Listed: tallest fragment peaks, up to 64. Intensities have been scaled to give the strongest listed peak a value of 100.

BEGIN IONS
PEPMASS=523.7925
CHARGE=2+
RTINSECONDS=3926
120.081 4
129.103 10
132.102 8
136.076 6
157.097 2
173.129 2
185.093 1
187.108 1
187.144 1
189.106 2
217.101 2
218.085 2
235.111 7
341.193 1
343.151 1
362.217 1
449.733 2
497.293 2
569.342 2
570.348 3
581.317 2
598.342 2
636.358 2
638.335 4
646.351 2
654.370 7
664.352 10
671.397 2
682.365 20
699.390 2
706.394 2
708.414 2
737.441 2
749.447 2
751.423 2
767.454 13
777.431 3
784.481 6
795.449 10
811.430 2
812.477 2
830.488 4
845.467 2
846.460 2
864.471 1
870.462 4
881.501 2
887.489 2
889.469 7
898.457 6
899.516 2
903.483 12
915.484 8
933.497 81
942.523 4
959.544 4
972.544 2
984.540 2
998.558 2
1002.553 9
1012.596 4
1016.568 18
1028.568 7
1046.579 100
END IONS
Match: SPRRTTLCL [very high]
PTMs: none
Formula: C43H79N15O13S
Theoretical neutral mass: 1045.5702 Da
Error: +0.2 ppm
Intensity explained: 46%
Bond coverage: 8 of 8
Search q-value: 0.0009
Taxon: Homo sapiens
Order taken from the database: none
Peaks accounted for: 132.10: y1+, 235.11: y2+, 706.39: y6+, 959.54: y8+, 185.09: b2+, 341.19: b3+, 497.29: b4+, 598.34: b5+, 699.39: b6+, 812.48: b7+, 915.48: b8+, 217.10: y2-H2O+, 845.47: y7-NH3+, 942.52: y8-NH3+, 581.32: b5-NH3+, 682.37: b6-NH3+, 795.45: b7-NH3+, 898.46: b8-NH3+, 449.73: b8-NH3++, 157.10: a2+, 570.35: a5+, 671.40: a6+, 784.48: a7+, 887.49: a8+, 1046.58: prec+

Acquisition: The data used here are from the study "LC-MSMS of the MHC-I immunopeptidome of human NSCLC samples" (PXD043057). Sample source (organism): Homo sapiens. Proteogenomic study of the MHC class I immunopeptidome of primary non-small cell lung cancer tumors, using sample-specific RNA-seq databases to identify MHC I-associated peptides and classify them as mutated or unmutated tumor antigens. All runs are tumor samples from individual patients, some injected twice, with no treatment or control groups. Digestion: none; peptides measured without protease treatment. Spectra were acquired on orbitrap.